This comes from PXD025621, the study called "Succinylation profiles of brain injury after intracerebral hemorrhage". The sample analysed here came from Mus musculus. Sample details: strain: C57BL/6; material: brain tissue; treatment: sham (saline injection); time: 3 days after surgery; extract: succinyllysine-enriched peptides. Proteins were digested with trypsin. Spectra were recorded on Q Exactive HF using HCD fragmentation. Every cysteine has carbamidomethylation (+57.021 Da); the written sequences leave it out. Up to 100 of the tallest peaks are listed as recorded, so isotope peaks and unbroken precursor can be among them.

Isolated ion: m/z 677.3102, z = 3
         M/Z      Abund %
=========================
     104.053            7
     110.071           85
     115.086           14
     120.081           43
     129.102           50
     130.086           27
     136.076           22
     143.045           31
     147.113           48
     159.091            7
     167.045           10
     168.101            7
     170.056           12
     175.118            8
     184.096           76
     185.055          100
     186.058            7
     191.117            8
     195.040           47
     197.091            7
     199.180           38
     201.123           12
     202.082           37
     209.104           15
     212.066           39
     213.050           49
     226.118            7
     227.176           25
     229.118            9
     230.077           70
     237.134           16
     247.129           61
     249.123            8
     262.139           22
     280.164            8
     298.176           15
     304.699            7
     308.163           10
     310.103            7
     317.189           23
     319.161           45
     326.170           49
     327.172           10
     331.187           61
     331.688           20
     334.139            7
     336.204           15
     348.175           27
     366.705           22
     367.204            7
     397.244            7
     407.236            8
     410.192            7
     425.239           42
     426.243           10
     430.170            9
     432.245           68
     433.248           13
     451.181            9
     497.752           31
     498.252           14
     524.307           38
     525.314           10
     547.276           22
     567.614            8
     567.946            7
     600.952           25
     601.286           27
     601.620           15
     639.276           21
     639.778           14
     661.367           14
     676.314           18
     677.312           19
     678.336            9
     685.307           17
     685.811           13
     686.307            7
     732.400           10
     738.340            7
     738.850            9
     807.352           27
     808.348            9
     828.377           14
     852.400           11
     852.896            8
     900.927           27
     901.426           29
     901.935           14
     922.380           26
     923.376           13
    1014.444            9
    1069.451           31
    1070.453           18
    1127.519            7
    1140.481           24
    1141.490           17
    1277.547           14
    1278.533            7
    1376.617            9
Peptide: DNPK[Succinyl]VVHAFDMEDLGDK
Estimated probability: 0.99
PTMs: succinylation on K4 | Elemental formula: C87H132N22O32S | Calculated mass: 2028.9099 Da | Mass error: -0.5 ppm | Backbone bonds with an ion: 14 of 16 | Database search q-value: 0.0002 | Protein: CDGSH iron-sulfur domain-containing protein 1 (Cisd1, Q91WS0) | Order not shown by the fragments: D1-N2, M11-E12
Labelled peaks:
110.071  imm H
230.077  b2
432.245  y4
129.102  y1-H2O
213.050  b2-NH3
147.113  y1
319.161  y3
120.081  imm F
425.239  PK[Succinyl]V internal
212.066  b2-H2O
524.307  PK[Succinyl]VV internal
202.082  a2
1069.451  y9
901.426  y15^2+ 13C
601.286  y15^3+ 13C
130.086  y1-NH3
900.927  y15^2+
807.352  y7
922.380  y8
600.952  y15^3+
1140.481  y10
547.276  y5
262.139  y2
639.276  y11^2+
677.312  parent^3+
1070.453  y9 13C
1141.490  y10 13C
601.620  y15^3+ 13C2
336.204  VVH internal
1277.547  y11
639.778  y11^2+ 13C
901.935  y15^2+ 13C2
661.367  PK[Succinyl]VVH internal
433.248  y4 13C
923.376  y8 13C
852.400  y14^2+
525.314  PK[Succinyl]VV internal 13C
426.243  PK[Succinyl]V internal 13C
732.400  PK[Succinyl]VVHA internal
1376.617  y12
808.348  y7 13C
852.896  y14^2+ 13C
738.340  y13^2+
310.103  b3-NH3
104.053  imm M
334.139  AFD internal